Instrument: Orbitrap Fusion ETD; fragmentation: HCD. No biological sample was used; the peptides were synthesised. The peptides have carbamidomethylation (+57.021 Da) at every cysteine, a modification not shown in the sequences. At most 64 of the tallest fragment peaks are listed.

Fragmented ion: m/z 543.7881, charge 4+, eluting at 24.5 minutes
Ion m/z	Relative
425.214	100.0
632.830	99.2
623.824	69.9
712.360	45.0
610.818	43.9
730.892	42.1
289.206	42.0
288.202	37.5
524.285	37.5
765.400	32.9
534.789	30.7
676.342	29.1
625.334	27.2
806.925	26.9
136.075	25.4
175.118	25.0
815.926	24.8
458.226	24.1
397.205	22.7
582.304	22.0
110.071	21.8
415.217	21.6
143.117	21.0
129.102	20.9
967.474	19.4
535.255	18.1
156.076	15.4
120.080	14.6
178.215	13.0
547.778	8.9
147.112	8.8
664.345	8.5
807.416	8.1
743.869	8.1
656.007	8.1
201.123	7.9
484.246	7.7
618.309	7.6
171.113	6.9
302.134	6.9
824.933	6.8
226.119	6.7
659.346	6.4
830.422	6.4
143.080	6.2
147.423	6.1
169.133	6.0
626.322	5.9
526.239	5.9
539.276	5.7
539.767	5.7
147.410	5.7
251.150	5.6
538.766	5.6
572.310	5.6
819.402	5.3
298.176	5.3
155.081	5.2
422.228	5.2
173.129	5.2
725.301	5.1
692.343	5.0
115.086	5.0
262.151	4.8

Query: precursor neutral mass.
Neutral mass = 4 × (m/z − 1.00728) = 2171.123 Da.

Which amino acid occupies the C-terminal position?
It is arginine (R).

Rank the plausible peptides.
GLLGSHQHHPVTPVSTVYSR
ID confidence: 99%

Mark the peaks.
110.071 → imm. H
136.075 → imm. Y
143.117 → a2
171.113 → b2
173.129 → int VT-CO
175.118 → y1
201.123 → int VT
262.151 → y2
298.176 → int PVT
422.228 → b12 3+
425.214 → y3
484.246 → b9 2+
524.285 → y4
539.276 → p-H2O 4+
582.304 → b11 2+
623.824 → b12-H2O 2+
625.334 → y5
632.830 → b12 2+
676.342 → b7-NH3
712.360 → y6
730.892 → b14 2+
765.400 → b15-H2O 2+
815.926 → b16-H2O 2+
824.933 → b16 2+
830.422 → b8
967.474 → b9